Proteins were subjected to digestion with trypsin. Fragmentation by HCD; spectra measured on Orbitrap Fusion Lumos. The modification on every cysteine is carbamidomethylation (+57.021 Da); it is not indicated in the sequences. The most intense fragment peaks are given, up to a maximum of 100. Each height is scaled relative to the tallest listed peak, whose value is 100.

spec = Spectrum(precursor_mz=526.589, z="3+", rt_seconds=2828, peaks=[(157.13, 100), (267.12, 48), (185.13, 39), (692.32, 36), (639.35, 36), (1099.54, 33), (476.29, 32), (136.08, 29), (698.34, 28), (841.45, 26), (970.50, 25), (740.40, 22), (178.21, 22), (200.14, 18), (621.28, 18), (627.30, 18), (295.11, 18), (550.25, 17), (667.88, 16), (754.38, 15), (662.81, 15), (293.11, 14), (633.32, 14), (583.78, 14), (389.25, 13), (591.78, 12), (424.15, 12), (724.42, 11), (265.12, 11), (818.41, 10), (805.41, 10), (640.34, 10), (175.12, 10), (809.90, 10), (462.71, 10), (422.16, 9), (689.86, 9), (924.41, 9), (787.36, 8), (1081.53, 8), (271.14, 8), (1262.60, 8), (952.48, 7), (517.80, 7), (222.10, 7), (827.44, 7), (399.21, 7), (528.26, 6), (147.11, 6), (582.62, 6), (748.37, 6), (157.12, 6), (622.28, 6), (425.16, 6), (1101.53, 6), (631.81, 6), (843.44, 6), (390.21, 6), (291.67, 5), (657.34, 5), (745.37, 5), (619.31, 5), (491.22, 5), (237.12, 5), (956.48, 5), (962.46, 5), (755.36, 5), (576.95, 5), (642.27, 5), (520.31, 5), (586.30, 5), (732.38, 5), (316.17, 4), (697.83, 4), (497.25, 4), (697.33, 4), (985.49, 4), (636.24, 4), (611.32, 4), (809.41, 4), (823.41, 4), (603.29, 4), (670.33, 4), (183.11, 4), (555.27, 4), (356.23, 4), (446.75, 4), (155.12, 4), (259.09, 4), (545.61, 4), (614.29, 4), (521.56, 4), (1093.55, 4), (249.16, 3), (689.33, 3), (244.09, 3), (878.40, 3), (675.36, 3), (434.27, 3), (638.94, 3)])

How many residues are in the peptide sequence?
A total of 12 residues.

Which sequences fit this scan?
AIMYEETTYSK[GG]K (confidence 85%); AIMYEETTYSKK[GG] (confidence 15%)
The peaks do not settle the modification site.

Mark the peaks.
imm Y at 136.08; y1 at 147.11; a2 at 157.13; b2 at 185.13; b3 at 316.17; y2 at 389.25; int YEE at 422.16; int MYE at 424.15; y3 at 476.29; y9 2+ at 631.81; y4 at 639.35; y10 2+ at 697.33; y10 2+ isotope at 697.83; y5 at 740.40; y6 at 841.45; y7-H2O at 952.48; y7 at 970.50; y8-H2O at 1081.53; y8 at 1099.54; y9 at 1262.60